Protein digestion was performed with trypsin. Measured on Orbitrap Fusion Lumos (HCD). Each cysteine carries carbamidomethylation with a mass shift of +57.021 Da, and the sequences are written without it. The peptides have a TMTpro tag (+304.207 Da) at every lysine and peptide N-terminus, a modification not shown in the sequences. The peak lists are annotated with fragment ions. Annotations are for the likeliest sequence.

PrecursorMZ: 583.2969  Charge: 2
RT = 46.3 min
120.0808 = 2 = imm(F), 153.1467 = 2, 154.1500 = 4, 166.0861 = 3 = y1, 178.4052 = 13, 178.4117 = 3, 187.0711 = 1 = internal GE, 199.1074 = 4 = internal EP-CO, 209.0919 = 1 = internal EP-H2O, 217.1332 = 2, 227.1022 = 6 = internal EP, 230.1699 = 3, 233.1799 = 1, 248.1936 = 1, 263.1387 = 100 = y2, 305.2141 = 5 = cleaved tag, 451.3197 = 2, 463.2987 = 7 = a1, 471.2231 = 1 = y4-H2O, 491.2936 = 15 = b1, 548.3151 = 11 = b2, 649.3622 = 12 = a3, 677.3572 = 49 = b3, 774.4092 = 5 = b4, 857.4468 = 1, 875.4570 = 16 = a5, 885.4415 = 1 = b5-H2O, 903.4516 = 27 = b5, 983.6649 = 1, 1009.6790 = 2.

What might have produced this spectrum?
WGEPEPF 99%

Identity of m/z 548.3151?
The peak at m/z 548.3151 is b2: the first 2 residues (WG), charge 1+.